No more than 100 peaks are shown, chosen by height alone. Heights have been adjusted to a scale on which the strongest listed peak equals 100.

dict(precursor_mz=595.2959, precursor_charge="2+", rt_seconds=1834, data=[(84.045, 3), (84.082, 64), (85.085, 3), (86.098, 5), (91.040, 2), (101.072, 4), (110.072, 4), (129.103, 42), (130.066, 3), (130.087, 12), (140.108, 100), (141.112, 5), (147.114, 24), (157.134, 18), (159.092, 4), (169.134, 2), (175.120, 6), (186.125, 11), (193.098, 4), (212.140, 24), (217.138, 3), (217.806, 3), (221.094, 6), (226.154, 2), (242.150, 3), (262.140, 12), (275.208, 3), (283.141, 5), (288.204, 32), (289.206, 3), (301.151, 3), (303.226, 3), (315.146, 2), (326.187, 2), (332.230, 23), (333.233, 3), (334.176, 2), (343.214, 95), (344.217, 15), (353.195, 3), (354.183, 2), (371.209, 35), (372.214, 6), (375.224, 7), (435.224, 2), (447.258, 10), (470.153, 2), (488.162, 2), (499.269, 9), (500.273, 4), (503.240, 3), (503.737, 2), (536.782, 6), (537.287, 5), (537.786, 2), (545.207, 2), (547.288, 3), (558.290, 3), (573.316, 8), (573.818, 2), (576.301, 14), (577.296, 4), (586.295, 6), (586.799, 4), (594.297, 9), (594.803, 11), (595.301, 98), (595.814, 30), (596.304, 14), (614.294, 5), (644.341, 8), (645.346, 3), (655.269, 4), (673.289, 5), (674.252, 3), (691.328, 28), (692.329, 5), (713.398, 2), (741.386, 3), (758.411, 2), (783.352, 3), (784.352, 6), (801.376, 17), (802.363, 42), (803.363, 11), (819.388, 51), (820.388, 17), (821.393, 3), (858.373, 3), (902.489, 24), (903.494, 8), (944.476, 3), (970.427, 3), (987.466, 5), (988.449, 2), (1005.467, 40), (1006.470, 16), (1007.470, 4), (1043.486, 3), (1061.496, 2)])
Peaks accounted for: y1 +K = 147.114, y2 +K = 275.208, y3 +G = 332.230, y4 +D = 447.258, y5 +E = 576.301, y6 +D = 691.328, y7 +Q = 819.388, y8 +W = 1005.467, y8++ = 503.240, b2 +K[Propionyl]W = 371.209, b3 +Q = 499.269, b4 +D = 614.294, b6 +ED = 858.373, b8 +GK = 1043.486, y1-H2O = 129.103, y1-NH3 = 130.087, y5-H2O = 558.290, y7-H2O = 801.376, y7-NH3 = 802.363, y8-H2O = 987.466, y8-NH3 = 988.449, b2-H2O = 353.195, b2-NH3 = 354.183, a1 = 157.134, a2 = 343.214, p-H2O++ = 586.295, p++ = 595.301, internal GK = 186.125, internal DGK = 301.151, internal WQ = 315.146, internal QDED = 488.162, E-H2O immonium = 84.045, K-NH3 immonium = 84.082, Q immonium = 101.072, W immonium = 159.092, K-NH3 immonium M+1 = 85.085, y3 M+1 = 333.233, a2 M+1 = 344.217, b2 M+1 = 372.214, b3 M+1 = 500.273, y8++ M+1 = 503.737, p-H2O++ M+1 = 586.799, y6 M+1 = 692.329, y7-NH3 M+1 = 803.363, y7 M+1 = 820.388, y7 M+2 = 821.393, y8 M+1 = 1006.470, y8 M+2 = 1007.470
Candidate peptides:
* K[Propionyl]WQDEDGKK (90%)
Formula: C52H80N14O18; Bond coverage: 8 of 8; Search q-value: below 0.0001; Source protein: Large ribosomal subunit protein uL3 (RPL3, P39023); Position in protein: 136-144; Species: Homo sapiens; Precursor neutral mass: 1188.577 Da; Order not shown by the fragments: none

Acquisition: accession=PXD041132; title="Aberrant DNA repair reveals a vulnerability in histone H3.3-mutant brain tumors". The sample comes from Homo sapiens. The study asks how pediatric glioma histone H3.3 mutations (K27M, G34R, G34V) affect histone modifications alongside aberrant DNA repair. U2OS cells expressing SNAP-tagged wild-type or mutant H3.3 were extracted, and histone bands were profiled for post-translational modifications by label-free LC-MS/MS, with solvent blanks included. Recorded for this sample: strain: U2OS; material: cells (histone gel bands from total extract). Protease used: trypsin. Peptides were fragmented with HCD and the spectra were recorded on Q Exactive HF.